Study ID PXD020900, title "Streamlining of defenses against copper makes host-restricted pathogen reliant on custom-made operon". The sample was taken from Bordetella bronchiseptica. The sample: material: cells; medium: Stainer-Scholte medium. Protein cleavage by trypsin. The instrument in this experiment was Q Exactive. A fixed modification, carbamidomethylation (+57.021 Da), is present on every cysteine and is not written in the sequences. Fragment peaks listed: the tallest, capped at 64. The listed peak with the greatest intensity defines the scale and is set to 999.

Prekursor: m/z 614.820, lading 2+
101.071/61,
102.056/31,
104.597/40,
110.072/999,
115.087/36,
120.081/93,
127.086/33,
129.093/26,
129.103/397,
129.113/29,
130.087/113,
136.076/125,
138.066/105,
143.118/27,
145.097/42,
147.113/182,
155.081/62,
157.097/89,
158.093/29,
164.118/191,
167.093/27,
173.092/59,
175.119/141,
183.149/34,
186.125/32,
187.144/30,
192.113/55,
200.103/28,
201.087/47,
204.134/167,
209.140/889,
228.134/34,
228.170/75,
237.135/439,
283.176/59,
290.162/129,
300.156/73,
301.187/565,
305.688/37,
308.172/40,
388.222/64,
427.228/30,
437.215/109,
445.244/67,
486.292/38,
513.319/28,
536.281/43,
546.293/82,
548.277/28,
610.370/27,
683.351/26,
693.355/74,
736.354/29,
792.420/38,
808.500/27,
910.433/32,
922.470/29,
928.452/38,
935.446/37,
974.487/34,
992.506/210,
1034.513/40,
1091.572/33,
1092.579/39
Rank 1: HVQSGKRCTR
Probability: 0.90
Modified residues: only the fixed ones
Molecular formula: C48H85N21O15S
Monoisotopic mass: 1227.6255 Da
Backbone bonds with an ion: 3 of 9
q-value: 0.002
From protein: Recombination-associated protein RdgC (L490_5341, A0ABR4RGT5)
Species: Bordetella bronchiseptica
Measured neutral mass: 1227.625 Da
Ions assigned:
110.07	imm. H
209.14	a2
237.14	b2
992.51	y8
175.12	y1
546.29	y9 2+
388.22	b7-H2O 2+
101.07	imm. Q
1092.58	y9 M+1
974.49	y8-H2O
228.13	internal-VQ
1091.57	y9
186.13	internal-GK
129.11	imm. R
158.09	y1-NH3